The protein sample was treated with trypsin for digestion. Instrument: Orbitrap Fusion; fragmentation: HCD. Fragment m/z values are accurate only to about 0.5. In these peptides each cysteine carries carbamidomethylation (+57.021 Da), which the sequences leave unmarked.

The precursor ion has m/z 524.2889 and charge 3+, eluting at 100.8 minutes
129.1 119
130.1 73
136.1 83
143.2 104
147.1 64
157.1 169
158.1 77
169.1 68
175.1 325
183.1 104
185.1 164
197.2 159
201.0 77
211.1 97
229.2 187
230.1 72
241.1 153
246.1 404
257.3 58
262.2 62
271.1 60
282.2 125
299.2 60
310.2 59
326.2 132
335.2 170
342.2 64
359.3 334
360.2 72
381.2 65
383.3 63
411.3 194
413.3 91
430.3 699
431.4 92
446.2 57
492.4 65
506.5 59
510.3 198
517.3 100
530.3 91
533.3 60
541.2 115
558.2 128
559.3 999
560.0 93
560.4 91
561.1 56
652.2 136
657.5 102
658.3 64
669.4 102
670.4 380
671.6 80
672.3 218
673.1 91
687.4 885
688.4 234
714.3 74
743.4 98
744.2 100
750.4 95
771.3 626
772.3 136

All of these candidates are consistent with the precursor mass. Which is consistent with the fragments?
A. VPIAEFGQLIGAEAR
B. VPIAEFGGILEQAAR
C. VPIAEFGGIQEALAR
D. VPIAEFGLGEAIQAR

C.

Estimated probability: 99%
Peak annotations:
157.1 → y1-H2O
169.1 → a2
175.1 → y1
197.2 → b2
229.2 → y2-NH3
246.1 → y2
282.2 → a3
310.2 → b3
342.2 → y3-NH3
359.3 → y3
360.2 → y3+i
381.2 → b4
413.3 → y4-NH3
430.3 → y4
431.4 → y4+i
510.3 → b5
559.3 → y5
669.4 → y6-H2O
670.4 → y6-NH3
671.6 → y6-NH3+i
687.4 → y6
688.4 → y6+i
714.3 → b7
771.3 → b8
772.3 → b8+i